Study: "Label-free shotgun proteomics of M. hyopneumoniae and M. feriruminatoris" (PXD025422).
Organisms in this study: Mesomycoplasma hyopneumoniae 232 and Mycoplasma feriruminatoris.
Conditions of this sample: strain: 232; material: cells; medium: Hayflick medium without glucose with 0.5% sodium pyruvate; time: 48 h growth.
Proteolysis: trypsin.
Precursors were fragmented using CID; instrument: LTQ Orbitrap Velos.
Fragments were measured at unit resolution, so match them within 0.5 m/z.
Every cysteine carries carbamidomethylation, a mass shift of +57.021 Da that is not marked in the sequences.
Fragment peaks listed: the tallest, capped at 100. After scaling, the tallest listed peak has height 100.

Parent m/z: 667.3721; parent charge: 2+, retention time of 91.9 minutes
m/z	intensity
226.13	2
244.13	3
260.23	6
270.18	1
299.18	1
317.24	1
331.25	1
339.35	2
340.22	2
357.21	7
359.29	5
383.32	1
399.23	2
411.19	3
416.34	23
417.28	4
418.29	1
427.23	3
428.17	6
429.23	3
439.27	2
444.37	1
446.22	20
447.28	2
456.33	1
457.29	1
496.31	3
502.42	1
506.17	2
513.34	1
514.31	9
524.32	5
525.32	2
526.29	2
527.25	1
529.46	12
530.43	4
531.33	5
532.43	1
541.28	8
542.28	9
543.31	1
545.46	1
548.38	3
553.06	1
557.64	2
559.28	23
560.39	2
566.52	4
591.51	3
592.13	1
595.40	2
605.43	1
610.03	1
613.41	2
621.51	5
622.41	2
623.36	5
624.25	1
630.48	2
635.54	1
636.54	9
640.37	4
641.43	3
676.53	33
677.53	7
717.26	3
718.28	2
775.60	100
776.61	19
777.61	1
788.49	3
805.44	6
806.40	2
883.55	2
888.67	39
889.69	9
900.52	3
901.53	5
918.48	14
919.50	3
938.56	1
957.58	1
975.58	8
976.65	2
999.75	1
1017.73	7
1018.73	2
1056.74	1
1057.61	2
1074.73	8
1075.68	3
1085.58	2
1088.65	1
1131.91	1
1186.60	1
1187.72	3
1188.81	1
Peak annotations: y_2 = 260.23 | y_3 = 359.29 | y_4 = 416.34 | y_5 = 529.46 | y_6 = 676.53 | y_7 = 775.60 | y_8 = 888.67 | y_9 = 1017.73 | y_10^2+ = 566.52 | b_4 = 446.22 | b_5 = 559.28 | b_7 = 805.44 | b_8 = 918.48 | b_9 = 975.58 | b_10 = 1074.73 | b_11 = 1187.72 | b_4-H2O = 428.17 | b_5-H2O = 541.28 | b_5-NH3 = 542.28 | b_6-H2O = 640.37 | b_7-NH3 = 788.49 | b_8-H2O = 900.52 | b_8-NH3 = 901.53 | b_10-NH3 = 1057.61 | a_5 = 531.33 | y_4 iso1 = 417.28 | b_4 iso1 = 447.28 | y_5 iso1 = 530.43 | b_5-NH3 iso1 = 543.31 | b_5 iso1 = 560.39 | y_6 iso1 = 677.53 | y_7 iso1 = 776.61 | b_7 iso1 = 806.40 | y_8 iso1 = 889.69 | b_8 iso1 = 919.50 | b_9 iso1 = 976.65 | y_9 iso1 = 1018.73 | b_10 iso1 = 1075.68 | b_11 iso1 = 1188.81
Interpretation: DSNEIVFIGVLK
How sure: 0.99
Formula: C61H100N14O19
Monoisotopic mass: 1332.7289 Da
Error: +0.5 ppm
Share of listed intensity explained: 77%
Bonds covered: 10 of 11
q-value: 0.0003
Protein: Hypoxanthine phosphoribosyltransferase (hpt, Q601T4)
Protein positions: 33-44
Precursor neutral mass: 1332.730 Da